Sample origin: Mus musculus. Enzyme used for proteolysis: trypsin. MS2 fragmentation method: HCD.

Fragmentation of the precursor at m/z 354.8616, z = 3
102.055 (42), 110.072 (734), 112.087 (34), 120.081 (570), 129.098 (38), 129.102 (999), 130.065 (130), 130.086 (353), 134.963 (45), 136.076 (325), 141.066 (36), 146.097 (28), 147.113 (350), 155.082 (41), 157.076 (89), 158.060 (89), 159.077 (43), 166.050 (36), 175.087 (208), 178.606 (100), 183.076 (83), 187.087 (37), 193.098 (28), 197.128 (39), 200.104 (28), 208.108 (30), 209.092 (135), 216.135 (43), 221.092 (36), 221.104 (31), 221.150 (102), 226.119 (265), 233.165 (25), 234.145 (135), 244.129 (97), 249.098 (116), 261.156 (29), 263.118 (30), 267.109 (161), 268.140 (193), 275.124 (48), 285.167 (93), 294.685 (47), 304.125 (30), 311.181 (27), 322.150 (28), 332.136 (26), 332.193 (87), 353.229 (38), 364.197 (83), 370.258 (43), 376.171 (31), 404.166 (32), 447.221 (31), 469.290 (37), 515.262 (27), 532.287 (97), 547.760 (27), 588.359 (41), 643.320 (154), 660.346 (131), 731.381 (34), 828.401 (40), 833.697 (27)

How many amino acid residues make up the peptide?
The peptide has 9 residues.

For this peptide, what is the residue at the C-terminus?
K, that is, lysine.

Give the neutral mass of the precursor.
(m/z − 1.00728) × 3 = 1061.563 Da.

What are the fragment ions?
- y1-H2O, 129.10
- imm F, 120.08
- y1-NH3, 130.09
- y1, 147.11
- b3²⁺, 178.61
- internal RLFD, 532.29
- y2-NH3, 244.13
- y3, 332.19
- b2-NH3, 183.08
- b4, 469.29
- imm R-NH3, 112.09
- b6, 731.38
- y4, 447.22
- y2, 261.16
- b2, 200.10

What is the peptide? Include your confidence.
* AQRLFDANK (very high, 99%)